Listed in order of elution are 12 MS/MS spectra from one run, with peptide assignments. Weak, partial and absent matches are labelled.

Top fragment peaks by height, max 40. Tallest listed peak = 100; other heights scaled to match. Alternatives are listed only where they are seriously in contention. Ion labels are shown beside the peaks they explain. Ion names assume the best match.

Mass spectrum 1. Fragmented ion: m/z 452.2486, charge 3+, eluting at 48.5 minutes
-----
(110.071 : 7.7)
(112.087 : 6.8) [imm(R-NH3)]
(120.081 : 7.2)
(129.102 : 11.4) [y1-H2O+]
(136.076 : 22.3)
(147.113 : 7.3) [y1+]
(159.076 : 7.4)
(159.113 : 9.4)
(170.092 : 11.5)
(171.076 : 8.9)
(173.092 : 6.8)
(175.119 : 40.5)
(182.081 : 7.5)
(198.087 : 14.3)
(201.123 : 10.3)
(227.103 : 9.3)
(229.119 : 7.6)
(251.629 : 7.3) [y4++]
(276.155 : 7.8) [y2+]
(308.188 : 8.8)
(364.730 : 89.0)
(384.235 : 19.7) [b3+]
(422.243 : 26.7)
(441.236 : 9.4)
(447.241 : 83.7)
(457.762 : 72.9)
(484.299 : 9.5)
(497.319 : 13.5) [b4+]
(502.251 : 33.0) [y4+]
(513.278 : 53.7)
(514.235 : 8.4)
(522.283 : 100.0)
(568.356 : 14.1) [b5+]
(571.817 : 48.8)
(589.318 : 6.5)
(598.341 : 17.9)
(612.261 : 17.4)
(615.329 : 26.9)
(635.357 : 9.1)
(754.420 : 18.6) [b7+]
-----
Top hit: RNLLAEGVPEEK
Posterior probability: 0.90
Next best: none
Modifications: none | Matched intensity: 16% | Observed mass: 1353.724 Da

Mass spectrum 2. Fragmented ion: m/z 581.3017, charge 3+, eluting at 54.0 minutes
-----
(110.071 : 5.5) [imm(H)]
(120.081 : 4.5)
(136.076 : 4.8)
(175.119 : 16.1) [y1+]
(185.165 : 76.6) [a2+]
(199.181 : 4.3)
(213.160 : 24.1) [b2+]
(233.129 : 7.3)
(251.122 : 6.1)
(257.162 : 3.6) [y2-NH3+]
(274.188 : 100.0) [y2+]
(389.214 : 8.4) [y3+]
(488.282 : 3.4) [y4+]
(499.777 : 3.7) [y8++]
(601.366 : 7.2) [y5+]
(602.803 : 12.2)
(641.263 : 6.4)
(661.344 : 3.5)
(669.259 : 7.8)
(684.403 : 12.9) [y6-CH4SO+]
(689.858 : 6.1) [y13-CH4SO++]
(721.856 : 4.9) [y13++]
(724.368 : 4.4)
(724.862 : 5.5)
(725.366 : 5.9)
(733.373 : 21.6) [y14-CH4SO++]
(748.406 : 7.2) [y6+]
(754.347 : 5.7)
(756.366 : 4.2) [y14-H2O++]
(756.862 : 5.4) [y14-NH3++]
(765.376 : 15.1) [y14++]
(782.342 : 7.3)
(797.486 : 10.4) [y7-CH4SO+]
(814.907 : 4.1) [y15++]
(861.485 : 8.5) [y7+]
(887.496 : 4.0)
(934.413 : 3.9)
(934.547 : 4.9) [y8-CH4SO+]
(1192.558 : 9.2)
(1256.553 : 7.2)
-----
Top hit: IVSGGTDNHLM(+15.99)LVDVR
Posterior probability: 0.99
Next best: none
Modifications: oxidation on M11 | Matched intensity: 76% | Observed mass: 1740.883 Da

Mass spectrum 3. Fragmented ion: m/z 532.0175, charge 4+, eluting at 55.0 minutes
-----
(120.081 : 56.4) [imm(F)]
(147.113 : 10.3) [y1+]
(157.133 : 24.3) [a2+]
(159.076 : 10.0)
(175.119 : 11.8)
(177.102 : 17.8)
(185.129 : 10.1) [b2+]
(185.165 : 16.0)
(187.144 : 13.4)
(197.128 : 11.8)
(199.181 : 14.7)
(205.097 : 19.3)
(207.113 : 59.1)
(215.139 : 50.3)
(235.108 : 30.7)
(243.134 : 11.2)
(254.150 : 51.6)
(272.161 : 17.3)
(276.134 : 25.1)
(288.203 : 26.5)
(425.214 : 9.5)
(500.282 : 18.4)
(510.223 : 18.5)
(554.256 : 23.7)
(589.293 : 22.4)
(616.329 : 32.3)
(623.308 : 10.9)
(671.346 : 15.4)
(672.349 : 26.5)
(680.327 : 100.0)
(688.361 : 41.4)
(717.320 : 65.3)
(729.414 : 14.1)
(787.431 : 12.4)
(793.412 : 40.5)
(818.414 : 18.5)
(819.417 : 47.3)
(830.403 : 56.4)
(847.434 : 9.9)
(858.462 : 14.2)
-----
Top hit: AIVGSNMFAHESGIHADGALK
Posterior probability: 0.60
Next best: none
Observed mass: 2124.041 Da

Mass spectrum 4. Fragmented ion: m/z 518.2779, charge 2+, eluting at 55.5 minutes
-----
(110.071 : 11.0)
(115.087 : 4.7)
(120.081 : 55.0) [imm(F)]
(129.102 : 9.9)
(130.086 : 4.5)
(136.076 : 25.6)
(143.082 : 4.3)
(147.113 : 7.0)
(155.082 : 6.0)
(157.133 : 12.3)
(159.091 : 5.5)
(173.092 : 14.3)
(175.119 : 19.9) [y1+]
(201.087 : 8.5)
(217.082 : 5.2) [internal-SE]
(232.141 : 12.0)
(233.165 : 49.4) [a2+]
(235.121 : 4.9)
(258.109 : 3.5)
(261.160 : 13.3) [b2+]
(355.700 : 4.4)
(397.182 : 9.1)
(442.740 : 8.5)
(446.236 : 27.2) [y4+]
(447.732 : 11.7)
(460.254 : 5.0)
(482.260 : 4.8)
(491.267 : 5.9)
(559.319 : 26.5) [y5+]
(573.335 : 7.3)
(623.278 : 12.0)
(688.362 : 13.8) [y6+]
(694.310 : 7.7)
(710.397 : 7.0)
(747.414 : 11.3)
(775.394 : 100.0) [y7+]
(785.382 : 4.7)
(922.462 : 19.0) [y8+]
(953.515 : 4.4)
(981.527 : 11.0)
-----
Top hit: LFSEIGVDR
Posterior probability: 0.99
Next best: none
Modifications: none | Matched intensity: 57% | Observed mass: 1034.541 Da

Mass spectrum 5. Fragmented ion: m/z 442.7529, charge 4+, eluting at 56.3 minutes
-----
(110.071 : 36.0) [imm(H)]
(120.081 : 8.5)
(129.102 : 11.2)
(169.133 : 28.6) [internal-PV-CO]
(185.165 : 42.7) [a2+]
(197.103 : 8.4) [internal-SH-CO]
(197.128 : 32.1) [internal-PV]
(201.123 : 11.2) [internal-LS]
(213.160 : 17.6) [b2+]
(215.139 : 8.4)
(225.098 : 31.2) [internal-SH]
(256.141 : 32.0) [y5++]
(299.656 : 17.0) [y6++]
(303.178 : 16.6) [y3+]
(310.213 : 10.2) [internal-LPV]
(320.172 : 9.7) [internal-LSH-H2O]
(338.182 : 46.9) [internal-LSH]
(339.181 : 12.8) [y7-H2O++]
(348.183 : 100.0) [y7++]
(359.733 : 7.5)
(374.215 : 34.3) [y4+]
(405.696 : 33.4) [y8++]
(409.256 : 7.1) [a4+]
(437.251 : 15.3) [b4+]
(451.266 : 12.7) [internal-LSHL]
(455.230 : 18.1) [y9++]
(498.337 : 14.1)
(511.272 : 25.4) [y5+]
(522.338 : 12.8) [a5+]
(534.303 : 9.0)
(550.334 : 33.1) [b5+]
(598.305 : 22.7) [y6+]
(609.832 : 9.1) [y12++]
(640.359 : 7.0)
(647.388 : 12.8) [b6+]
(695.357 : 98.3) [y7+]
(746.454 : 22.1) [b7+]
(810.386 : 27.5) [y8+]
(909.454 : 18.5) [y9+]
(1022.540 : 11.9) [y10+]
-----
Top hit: VLSHLPVIVDPSHAAGR
Posterior probability: 0.99
Next best: none
Modifications: none | Matched intensity: 93% | Observed mass: 1766.982 Da

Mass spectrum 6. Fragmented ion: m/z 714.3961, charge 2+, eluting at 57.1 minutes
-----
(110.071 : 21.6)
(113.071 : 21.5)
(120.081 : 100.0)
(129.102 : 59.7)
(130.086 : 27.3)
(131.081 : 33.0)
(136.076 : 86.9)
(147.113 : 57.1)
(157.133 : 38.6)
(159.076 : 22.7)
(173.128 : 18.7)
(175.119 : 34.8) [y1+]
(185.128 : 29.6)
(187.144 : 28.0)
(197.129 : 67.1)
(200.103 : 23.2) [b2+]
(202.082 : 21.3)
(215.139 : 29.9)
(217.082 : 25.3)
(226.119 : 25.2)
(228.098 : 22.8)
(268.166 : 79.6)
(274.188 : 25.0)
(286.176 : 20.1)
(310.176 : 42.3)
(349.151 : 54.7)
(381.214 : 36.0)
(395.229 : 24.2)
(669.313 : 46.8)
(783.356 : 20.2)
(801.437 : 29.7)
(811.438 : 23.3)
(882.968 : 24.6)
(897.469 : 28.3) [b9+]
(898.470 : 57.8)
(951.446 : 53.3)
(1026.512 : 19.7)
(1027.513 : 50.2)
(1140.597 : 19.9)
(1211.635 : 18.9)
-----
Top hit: AQLDDAVALVEKR
Posterior probability: 0.55
Next best: none
Observed mass: 1426.778 Da

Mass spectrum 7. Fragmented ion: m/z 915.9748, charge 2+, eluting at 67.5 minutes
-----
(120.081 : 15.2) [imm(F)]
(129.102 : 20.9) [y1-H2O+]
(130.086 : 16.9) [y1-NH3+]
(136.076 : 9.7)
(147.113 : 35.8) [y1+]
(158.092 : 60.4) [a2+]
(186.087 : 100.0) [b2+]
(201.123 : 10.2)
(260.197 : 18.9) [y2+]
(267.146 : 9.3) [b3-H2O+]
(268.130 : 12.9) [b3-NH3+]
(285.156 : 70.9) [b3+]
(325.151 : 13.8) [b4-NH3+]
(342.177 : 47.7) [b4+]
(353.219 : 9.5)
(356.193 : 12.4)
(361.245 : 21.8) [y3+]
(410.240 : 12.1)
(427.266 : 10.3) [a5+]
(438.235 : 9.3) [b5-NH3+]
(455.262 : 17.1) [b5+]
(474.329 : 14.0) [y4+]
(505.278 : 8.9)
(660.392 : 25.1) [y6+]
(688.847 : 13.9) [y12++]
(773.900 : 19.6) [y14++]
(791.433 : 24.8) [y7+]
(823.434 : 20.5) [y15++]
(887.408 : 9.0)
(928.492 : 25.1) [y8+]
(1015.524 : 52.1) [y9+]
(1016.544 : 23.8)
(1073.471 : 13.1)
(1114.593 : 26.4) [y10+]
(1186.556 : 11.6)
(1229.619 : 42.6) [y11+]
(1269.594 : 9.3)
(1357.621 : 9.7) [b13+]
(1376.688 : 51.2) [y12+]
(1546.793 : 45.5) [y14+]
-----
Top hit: NAVGLFDVSHMGEITIK
Posterior probability: 0.99
Next best: none
Modifications: none | Matched intensity: 87% | Observed mass: 1829.935 Da

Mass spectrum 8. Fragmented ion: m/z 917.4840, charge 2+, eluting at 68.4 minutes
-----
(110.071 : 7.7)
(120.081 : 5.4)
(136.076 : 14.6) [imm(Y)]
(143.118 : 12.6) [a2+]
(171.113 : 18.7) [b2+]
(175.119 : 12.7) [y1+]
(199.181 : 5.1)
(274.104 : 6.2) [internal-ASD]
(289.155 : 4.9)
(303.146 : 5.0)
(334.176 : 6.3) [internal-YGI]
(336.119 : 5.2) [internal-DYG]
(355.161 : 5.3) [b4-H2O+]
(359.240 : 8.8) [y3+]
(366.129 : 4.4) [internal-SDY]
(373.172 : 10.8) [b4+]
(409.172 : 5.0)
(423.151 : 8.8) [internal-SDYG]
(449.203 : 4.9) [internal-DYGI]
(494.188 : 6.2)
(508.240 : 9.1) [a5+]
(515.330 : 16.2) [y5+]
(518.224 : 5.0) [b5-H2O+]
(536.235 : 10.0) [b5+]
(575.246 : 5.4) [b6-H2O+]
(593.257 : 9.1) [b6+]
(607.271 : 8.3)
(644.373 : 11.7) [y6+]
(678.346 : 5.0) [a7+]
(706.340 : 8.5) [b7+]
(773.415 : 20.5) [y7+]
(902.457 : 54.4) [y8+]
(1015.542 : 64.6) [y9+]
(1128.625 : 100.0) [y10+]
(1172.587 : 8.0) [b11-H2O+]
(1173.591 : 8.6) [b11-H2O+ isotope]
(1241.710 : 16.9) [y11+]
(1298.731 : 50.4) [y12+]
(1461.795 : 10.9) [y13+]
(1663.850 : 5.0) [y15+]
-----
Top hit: VASDYGILIEEEGVALR
Posterior probability: 0.99
Next best: none
Modifications: none | Matched intensity: 92% | Observed mass: 1832.953 Da

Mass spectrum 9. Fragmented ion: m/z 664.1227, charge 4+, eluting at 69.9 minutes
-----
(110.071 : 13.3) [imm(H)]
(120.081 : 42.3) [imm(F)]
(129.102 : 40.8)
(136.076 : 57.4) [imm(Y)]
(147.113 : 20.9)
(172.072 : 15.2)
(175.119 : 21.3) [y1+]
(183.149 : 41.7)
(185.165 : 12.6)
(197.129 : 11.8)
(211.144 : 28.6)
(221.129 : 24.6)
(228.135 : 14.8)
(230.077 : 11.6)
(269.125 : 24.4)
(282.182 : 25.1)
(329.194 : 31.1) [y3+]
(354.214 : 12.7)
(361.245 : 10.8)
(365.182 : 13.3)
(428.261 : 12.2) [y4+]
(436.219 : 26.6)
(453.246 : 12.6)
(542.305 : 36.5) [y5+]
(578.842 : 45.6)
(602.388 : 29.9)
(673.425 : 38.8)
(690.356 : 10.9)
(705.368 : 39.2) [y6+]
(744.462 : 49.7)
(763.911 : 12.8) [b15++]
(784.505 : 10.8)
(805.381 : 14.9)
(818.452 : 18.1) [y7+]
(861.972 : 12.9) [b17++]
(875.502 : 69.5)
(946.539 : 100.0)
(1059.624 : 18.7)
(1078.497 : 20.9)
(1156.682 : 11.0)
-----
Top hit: GMIAHFTAVANATKLPVILYNVPGR
Posterior probability: 0.90
Next best: none
Modifications: none | Matched intensity: 28% | Observed mass: 2652.462 Da

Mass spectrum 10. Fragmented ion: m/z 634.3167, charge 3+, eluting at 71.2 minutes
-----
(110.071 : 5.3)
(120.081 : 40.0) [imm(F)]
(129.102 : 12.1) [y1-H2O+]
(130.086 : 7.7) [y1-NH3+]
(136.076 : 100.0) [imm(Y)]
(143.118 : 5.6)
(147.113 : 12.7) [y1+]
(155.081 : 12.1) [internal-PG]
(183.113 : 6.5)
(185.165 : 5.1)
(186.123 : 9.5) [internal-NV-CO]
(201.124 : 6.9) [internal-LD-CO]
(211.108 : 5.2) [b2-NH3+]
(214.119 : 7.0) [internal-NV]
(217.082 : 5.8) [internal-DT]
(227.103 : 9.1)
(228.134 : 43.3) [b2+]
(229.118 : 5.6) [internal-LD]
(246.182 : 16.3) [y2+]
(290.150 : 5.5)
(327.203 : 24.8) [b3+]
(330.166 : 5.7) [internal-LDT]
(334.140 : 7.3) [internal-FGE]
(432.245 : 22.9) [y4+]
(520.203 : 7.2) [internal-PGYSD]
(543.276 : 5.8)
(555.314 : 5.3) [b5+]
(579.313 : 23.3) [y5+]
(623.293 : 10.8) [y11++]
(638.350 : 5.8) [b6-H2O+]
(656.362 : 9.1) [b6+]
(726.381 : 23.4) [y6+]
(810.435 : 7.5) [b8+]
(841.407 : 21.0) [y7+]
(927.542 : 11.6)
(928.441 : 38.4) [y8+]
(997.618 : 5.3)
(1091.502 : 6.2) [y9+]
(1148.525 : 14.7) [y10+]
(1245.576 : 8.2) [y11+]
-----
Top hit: INVLDTPGYSDFFGEVK
Posterior probability: 0.99
Next best: none
Modifications: none | Matched intensity: 90% | Observed mass: 1899.928 Da

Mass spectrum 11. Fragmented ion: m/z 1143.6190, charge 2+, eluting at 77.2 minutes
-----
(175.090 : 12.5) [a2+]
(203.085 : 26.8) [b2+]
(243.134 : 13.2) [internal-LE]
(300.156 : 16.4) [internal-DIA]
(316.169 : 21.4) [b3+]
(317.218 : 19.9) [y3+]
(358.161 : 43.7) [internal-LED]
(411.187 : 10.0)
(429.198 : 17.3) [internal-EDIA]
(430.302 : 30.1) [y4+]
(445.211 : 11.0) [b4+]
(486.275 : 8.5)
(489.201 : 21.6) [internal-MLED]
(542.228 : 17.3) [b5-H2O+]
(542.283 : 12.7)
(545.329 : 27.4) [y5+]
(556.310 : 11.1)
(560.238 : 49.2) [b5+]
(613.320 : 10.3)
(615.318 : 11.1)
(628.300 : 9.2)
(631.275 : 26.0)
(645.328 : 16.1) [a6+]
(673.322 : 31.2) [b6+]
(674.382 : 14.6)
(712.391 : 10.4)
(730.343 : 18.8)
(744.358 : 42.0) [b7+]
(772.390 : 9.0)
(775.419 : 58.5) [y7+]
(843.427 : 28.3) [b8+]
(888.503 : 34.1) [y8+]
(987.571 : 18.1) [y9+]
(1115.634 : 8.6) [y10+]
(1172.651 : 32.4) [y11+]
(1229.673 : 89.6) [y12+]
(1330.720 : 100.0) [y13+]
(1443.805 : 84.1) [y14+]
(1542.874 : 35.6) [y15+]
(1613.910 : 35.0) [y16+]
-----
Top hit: AMLEDIAVLTGGQVITEDLGLK
Posterior probability: 0.99
Next best: none
Modifications: none | Matched intensity: 86% | Protein: Chaperonin GroEL (groL, A0A857DKG4) | Organism: Dehalobacter restrictus | Observed mass: 2285.223 Da

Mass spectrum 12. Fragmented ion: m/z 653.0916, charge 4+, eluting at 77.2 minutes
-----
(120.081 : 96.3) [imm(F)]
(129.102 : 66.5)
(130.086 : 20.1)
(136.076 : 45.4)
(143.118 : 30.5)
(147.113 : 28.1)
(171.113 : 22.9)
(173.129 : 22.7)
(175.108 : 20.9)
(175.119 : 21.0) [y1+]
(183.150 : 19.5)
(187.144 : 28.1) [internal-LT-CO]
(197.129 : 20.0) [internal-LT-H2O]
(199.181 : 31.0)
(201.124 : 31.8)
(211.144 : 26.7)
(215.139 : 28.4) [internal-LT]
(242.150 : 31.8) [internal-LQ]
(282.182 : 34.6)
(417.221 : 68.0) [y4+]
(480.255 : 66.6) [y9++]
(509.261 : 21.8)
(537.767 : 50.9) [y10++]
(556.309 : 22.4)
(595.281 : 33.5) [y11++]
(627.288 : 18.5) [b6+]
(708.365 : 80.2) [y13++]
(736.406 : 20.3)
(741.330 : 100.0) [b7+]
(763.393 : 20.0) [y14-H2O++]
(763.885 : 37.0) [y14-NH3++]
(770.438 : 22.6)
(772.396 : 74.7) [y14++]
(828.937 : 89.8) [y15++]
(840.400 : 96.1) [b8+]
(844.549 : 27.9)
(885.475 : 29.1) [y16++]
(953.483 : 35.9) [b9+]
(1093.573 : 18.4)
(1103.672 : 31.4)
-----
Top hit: AHGDVFNVLLQLLDDGRLTDGQGR
Posterior probability: 0.90
Next best: none
Modifications: none | Matched intensity: 64% | Protein: Chaperone protein ClpB (clpB, A0A857DIZ3) | Organism: Dehalobacter restrictus | Observed mass: 2608.337 Da

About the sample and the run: Proteolysis was carried out with trypsin. Fragment spectra were generated by HCD and measured on Orbitrap Exploris 480.